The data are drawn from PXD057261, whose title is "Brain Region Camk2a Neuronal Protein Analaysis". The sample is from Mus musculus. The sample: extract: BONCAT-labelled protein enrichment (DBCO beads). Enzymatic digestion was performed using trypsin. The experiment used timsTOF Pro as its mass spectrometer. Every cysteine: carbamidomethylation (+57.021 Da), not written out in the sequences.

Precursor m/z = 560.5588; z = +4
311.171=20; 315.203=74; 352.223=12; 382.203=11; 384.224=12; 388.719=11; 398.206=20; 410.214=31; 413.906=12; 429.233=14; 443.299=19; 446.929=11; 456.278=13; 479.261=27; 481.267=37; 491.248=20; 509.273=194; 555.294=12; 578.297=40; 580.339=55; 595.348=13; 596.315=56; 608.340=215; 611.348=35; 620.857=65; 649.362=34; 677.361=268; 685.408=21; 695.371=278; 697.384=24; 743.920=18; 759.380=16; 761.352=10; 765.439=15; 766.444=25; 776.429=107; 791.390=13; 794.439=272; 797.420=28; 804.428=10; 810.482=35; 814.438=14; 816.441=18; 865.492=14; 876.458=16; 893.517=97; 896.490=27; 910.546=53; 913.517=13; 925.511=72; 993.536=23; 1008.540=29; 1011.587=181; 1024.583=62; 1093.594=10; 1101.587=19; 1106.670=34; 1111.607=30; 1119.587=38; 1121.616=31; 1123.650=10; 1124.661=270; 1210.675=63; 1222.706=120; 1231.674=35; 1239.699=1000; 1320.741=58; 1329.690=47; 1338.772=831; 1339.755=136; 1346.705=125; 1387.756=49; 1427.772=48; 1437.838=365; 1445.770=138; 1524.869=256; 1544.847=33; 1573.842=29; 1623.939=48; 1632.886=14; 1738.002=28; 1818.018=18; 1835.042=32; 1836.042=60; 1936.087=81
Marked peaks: no assignments
Top candidate: no confident match
Precursor neutral mass: 2238.206 Da